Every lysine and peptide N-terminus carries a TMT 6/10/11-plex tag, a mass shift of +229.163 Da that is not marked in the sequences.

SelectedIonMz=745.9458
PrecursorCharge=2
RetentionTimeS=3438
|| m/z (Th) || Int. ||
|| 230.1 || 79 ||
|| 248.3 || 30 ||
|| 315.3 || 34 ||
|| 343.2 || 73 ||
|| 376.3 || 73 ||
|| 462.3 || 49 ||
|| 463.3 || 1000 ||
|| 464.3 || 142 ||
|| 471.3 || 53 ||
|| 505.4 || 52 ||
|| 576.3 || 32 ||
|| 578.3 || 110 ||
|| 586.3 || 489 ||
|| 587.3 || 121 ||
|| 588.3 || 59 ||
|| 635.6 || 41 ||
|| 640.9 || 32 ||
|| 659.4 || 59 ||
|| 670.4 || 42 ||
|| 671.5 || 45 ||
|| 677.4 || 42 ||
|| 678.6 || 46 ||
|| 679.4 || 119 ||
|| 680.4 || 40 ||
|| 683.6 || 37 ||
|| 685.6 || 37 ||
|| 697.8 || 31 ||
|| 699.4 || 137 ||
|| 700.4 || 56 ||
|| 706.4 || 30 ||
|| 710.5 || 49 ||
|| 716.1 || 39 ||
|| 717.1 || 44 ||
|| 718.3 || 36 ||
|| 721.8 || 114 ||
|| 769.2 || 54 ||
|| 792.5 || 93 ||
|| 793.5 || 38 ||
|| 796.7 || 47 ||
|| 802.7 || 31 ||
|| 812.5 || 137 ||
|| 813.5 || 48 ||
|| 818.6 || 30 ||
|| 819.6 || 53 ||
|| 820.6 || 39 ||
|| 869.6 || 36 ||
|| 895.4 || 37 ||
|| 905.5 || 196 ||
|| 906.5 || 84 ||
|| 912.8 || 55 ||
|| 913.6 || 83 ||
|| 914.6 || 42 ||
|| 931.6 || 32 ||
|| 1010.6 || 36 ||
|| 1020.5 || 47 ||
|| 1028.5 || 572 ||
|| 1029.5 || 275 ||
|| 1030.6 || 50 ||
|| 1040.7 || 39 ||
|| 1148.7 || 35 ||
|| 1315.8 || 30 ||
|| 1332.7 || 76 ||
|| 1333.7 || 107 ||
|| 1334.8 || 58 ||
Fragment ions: 315.3 is a1, 343.2 is b1, 376.3 is y1, 463.3 is y2, 464.3 is y2 iso1, 471.3 is b2, 578.3 is y3, 586.3 is b3, 587.3 is b3 iso1, 679.4 is y4, 680.4 is y4 iso1, 699.4 is b4, 700.4 is b4 iso1, 792.5 is y5, 793.5 is y5 iso1, 812.5 is b5, 813.5 is b5 iso1, 905.5 is y6, 906.5 is y6 iso1, 913.6 is b6, 914.6 is b6 iso1, 1010.6 is b7-18, 1020.5 is y7, 1028.5 is b7, 1029.5 is b7 iso1, 1148.7 is y8
Ranking:
1. LQDILTN(deam)SK - confident
Chemical formula: C60[13C]8H117N13[15N]2O21
Calculated mass: 1489.8758 Da
Precursor mass error: +0.9 ppm
Explained intensity: 70%
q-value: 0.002
Organism: Homo sapiens
Order not shown by the fragments: none

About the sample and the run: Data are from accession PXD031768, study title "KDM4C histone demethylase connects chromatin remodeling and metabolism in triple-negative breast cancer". Origin (species): Homo sapiens. Recorded for this sample: extract: KDM4C chromatin immunoprecipitation (RIME). The digestion used trypsin. Spectra were recorded on LTQ Orbitrap Velos using CID fragmentation. Fragment tolerance: 0.5 m/z.